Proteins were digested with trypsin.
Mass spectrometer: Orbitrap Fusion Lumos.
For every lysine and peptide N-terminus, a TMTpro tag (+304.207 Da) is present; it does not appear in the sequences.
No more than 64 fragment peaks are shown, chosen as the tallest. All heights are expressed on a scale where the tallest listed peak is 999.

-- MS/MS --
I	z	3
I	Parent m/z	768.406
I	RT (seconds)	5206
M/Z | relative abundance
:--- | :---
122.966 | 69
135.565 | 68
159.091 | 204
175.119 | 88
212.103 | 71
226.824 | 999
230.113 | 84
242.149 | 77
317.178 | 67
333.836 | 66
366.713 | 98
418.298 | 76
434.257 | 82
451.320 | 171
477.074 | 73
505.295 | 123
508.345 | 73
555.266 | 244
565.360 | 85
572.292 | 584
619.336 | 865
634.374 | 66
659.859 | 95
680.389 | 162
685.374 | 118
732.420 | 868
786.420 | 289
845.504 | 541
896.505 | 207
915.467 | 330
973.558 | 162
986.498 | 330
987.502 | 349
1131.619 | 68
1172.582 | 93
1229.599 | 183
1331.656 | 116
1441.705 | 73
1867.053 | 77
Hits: {"EANLLQTGWAETLPNWR": 0.99}
Modified residues: only the fixed ones | Bonds covered: 14 of 16 | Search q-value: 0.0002
Fragment matches: 175.119 [y1]; 572.292 [y4]; 685.374 [y5]; 786.420 [y6]; 915.467 [y7]; 986.498 [y8]; 1172.582 [y9]; 1229.599 [y10]; 434.257 [b1]; 505.295 [b2]; 619.336 [b3]; 732.420 [b4]; 845.504 [b5]; 973.558 [b6]; 1131.619 [b8]; 555.266 [y4-NH3]; 1441.705 [y12-NH3]; 212.103 [int(PN)]; 230.113 [int(QT)]; 242.149 [int(LQ)]; 159.091 [immonium W]; 987.502 [y8 iso1]